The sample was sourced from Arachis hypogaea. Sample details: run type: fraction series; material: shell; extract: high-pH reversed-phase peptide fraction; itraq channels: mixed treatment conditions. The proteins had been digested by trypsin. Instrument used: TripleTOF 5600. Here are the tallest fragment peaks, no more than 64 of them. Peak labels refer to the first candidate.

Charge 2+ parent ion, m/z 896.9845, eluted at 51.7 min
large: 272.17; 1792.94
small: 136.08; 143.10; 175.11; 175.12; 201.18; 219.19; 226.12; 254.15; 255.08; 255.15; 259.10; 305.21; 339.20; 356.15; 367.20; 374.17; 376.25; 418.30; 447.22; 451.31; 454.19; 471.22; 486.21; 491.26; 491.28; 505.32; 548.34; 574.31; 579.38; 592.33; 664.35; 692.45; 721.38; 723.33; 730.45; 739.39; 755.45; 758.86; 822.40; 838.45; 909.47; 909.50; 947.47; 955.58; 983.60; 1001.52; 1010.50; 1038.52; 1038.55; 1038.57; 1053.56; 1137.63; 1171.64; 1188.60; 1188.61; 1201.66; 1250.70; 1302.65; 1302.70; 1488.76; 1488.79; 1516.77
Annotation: y2-NH3 at 255.15 | y2 at 272.17 | intact tag at 305.21 | b1 at 376.25 | b2 at 491.28 | b3-H2O at 574.31 | b3 at 592.33 | b4-H2O at 721.38 | b4 at 739.39 | y7 at 755.45 | b5 at 838.45 | b6 at 909.50 | b7 at 1038.55 | b8 at 1137.63 | y11 at 1201.66 | b9 at 1250.70 | y12 at 1302.70
Best candidate: [iTRAQ8plex]-AN[Deamidated]TFVAEVLGVDPR - very strong
PTMs: an iTRAQ 8-plex tag on the N-terminus and deamidation on N2; Elemental formula: C73[13C]7H129N20[15N]O25; Precursor error: -7.2 ppm; Cleavages seen: 10 of 13; Neutral mass: 1791.954 Da; Order taken from the database: G10-D12, P13-R14